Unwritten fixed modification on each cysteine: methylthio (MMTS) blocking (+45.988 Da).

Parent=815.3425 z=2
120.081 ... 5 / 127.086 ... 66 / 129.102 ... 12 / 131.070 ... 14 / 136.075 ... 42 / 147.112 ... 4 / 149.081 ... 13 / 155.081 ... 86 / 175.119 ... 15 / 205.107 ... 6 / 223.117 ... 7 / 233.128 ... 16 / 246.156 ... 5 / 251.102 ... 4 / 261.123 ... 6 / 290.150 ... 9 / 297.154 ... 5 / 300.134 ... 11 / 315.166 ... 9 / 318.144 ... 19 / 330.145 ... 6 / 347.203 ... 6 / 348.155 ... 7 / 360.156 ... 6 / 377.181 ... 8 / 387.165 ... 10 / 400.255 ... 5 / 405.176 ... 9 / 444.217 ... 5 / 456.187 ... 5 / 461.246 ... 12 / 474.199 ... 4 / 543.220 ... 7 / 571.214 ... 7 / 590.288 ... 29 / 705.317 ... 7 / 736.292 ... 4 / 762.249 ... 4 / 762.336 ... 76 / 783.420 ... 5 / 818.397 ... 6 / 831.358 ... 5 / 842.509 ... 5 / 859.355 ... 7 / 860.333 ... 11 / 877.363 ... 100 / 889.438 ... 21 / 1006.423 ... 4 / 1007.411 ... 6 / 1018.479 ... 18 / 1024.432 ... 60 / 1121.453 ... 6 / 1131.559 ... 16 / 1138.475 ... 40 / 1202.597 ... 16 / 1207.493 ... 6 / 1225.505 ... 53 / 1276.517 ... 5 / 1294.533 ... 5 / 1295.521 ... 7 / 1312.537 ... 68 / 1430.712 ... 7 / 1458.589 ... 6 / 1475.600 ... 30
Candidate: GPYSSNFN[+0.9840]GDENTAR (confidence 99%)
Share of listed intensity explained: 80% | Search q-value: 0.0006 | Neutral mass: 1628.670 Da
Labelled peaks: immonium F (120.08); a2 (127.09); immonium Y (136.08); b2 (155.08); y1 (175.12); internal PY-CO (233.13); y2 (246.16); internal YS (251.10); internal PY (261.12); a3 (290.15); b3-H2O (300.13); b3 (318.14); internal PYS-H2O (330.15); y3 (347.20); internal PYS (348.16); a4 (377.18); b4-H2O (387.17); b4 (405.18); y4-NH3 (444.22); y4 (461.25); b5-H2O (474.20); y5 (590.29); y6 (705.32); b7-NH3 (736.29); y7 (762.34); y8-H2O (859.36); y8-NH3 (860.33); y8 (877.36); y9-H2O (1006.42); y9-NH3 (1007.41); y9 (1024.43); y10-NH3 (1121.45); y10 (1138.48); y11-H2O (1207.49); y11 (1225.51); y12-H2O (1294.53); y12-NH3 (1295.52); y12 (1312.54); y13 (1475.60)

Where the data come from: This sample is of Marchantia polymorpha origin. Proteins were cut into peptides with trypsin. Fragmentation: HCD; instrument: Orbitrap Exploris 480.